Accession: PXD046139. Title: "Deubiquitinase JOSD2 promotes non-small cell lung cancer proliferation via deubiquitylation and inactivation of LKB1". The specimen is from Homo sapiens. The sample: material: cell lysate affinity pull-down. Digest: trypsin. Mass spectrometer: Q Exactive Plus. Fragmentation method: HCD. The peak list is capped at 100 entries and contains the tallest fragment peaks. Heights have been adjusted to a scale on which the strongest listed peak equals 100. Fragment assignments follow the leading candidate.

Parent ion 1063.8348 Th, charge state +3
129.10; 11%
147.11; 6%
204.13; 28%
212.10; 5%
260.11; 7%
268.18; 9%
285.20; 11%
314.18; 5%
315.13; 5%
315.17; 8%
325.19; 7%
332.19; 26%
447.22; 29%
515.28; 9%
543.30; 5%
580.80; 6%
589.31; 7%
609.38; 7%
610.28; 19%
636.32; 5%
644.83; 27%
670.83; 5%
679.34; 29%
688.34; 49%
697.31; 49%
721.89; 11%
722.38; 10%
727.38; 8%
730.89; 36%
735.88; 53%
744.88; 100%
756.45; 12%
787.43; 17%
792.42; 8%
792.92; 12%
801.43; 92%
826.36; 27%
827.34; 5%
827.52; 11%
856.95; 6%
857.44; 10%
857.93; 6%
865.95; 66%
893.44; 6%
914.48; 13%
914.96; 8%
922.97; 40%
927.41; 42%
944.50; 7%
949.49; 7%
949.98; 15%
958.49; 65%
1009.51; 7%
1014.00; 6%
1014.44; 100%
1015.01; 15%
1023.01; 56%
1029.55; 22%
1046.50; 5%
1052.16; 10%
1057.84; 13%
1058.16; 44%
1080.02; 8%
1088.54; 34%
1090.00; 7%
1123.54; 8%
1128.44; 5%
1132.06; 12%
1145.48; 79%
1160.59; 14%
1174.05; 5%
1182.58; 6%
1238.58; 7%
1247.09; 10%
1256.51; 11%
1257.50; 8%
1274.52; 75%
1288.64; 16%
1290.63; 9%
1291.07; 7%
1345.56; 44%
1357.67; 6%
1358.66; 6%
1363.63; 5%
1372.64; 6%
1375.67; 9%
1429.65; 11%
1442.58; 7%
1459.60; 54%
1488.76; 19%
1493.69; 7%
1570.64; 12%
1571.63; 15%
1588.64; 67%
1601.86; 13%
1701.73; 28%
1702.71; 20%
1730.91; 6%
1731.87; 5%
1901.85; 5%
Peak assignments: 147.11 -> y1 +K | 204.13 -> y2 +G | 332.19 -> y3 +Q | 447.22 -> y4 +D | 610.28 -> y5 +Y | 697.31 -> y6 +S | 826.36 -> y7 +E | 927.41 -> y8 +T | 1014.44 -> y9 +S | 1145.48 -> y10 +M | 1274.52 -> y11 +E | 1345.56 -> y12 +A | 1459.60 -> y13 +N | 1588.64 -> y14 +E | 1701.73 -> y15 +I | 1901.85 -> y17 +SL | 285.20 -> b2 +KR | 609.38 -> b5 +PNL | 756.45 -> b6 +F | 1029.55 -> b9 +ASD | 515.28 -> b9++ | 1160.59 -> b10 +M | 580.80 -> b10++ | 1288.64 -> b11 +Q | 644.83 -> b11++ | 1375.67 -> b12 +S | 688.34 -> b12++ | 1488.76 -> b13 +L | 744.88 -> b13++ | 1601.86 -> b14 +I | 801.43 -> b14++ | 865.95 -> b15++ +E | 922.97 -> b16++ +N | 958.49 -> b17++ +A | 1023.01 -> b18++ +E | 1088.54 -> b19++ +M | 1132.06 -> b20++ +S | 1182.58 -> b21++ +T | 1247.09 -> b22++ +E | 1429.65 -> b25++ +SYD | 1493.69 -> b26++ +Q | 129.10 -> y1-H2O | 315.17 -> y3-NH3 | 1256.51 -> y11-H2O | 1257.50 -> y11-NH3 | 1442.58 -> y13-NH3 | 1570.64 -> y14-H2O | 1571.63 -> y14-NH3 | 268.18 -> b2-NH3 | 636.32 -> b11-NH3++ | 1357.67 -> b12-H2O | 1358.66 -> b12-NH3 | 679.34 -> b12-H2O++ | 735.88 -> b13-H2O++ | 792.42 -> b14-H2O++ | 792.92 -> b14-NH3++ | 857.44 -> b15-NH3++ | 949.49 -> b17-H2O++ | 949.98 -> b17-NH3++ | 1014.00 -> b18-H2O++ | 1080.02 -> b19-NH3++ | 1123.54 -> b20-NH3++ | 1174.05 -> b21-NH3++ | 1238.58 -> b22-NH3++ | 1363.63 -> b24-NH3++ | 1057.84 -> precursor-H2O+++ | 1058.16 -> precursor-NH3+++ | 212.10 -> internal PN | 260.11 -> internal MQ | 315.13 -> internal ENA | 325.19 -> internal PNL | 543.30 -> internal PNLFA
Suggested sequence: KRPNLFASDMQSLIENAEMSTESYDQGK - confident
PTMs: none | Elemental formula: C134H213N37O49S2 | Theoretical neutral mass: 3188.4754 Da | Mass error: +2.2 ppm | Explained intensity: 87% | Cleavages seen: 22 of 27 | From protein: Nucleolar GTP-binding protein 2 (GNL2, Q13823) | Measured neutral mass: 3188.483 Da | Order not shown by the fragments: K1-R2, P3-L5, A7-D9